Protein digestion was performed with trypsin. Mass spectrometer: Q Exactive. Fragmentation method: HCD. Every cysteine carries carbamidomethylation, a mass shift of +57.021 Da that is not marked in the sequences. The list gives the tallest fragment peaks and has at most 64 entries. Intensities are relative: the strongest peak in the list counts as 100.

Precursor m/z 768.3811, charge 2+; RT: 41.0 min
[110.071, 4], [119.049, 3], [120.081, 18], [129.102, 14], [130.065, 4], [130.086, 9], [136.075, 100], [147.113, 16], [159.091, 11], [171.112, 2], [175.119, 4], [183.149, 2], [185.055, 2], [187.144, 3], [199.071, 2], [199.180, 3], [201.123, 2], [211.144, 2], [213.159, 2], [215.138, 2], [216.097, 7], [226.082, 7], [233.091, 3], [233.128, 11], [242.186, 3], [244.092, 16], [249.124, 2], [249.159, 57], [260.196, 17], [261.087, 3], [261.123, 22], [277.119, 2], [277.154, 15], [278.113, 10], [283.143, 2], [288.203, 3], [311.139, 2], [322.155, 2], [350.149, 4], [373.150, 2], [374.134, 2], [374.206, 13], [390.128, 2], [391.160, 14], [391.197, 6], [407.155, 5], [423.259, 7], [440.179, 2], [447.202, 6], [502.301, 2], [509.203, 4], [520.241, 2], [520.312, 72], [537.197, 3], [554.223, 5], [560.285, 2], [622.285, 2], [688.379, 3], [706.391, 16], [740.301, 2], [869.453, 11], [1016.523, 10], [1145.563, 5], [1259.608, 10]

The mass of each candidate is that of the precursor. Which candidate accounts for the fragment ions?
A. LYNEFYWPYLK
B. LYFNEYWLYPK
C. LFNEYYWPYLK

The peptide is LYNEFYWPYLK (A). The counts of b and y ions that match are 12 for A, 6 for B and 6 for C.

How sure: 0.99
Fragment assignments: 120.08 (Imm-F) | 129.10 (y1-18) | 130.09 (y1-17) | 136.08 (Imm-Y) | 147.11 (y1) | 159.09 (Imm-W) | 216.10 (int. NE-28) | 226.08 (int. NE-18) | 233.13 (int. PY-28) | 242.19 (y2-18) | 244.09 (int. NE) | 249.12 (int. EF-28) | 249.16 (a2) | 260.20 (y2) | 261.12 (int. PY) | 277.12 (int. EF) | 277.15 (b2) | 278.11 (int. YN) | 283.14 (int. FY-28) | 311.14 (int. FY) | 322.16 (int. YW-28) | 350.15 (int. YW) | 373.15 (int. NEF-18) | 374.21 (int. PYL) | 391.16 (int. NEF) | 391.20 (b3) | 407.16 (int. YNE) | 423.26 (y3) | 440.18 (int. EFY) | 447.20 (int. YWP) | 502.30 (y4-18) | 520.24 (b4) | 520.31 (y4) | 554.22 (int. YNEF) | 560.29 (int. WPYL) | 706.39 (y5) | 869.45 (y6) | 1016.52 (y7) | 1145.56 (y8) | 1259.61 (y9)